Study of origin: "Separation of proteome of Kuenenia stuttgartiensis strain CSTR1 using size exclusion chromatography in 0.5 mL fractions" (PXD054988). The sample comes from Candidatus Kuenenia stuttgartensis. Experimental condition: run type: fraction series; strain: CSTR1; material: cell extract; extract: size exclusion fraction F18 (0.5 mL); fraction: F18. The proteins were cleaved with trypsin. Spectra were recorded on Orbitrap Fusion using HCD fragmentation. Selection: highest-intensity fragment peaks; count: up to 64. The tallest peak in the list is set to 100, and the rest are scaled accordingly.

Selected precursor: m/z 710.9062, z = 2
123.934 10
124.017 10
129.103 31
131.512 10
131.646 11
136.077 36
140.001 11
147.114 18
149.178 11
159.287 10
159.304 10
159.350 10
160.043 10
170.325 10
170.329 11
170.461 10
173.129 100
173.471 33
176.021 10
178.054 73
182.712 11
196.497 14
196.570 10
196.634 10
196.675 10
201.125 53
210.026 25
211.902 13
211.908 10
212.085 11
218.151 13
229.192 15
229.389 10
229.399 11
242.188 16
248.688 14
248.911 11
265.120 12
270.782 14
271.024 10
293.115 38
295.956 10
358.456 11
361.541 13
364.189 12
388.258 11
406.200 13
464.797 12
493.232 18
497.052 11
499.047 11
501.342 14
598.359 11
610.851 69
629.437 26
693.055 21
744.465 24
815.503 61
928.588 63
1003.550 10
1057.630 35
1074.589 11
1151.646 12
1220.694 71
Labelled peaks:
mz,ion
147.114,y1 +K
218.151,y2 +A
388.258,y4 +GL
501.342,y5 +L
629.437,y6 +K
744.465,y7 +D
815.503,y8 +A
928.588,y9 +L
464.797,y9^2
1057.630,y10 +E
1220.694,y11 +Y
610.851,y11^2
201.125,b2 +TV
364.189,b3 +Y
493.232,b4 +E
129.103,y1-H2O
173.129,a2
242.188,KL internal
265.120,YE-CO internal
293.115,YE internal
406.200,YEL internal
136.077,imm. Y
Best match: TVYELADKLGLAK [firm, 99%]
Mods: none
Formula: C65H109N15O20
Monoisotopic mass: 1419.7973 Da
Error: +0.4 ppm
Explained intensity: 57%
Bonds covered: 10 of 12
Protein's organism: Kuenenia stuttgartiensis
Measured neutral mass: 1419.798 Da
Residues the ladder does not order: T1-V2, G10-L11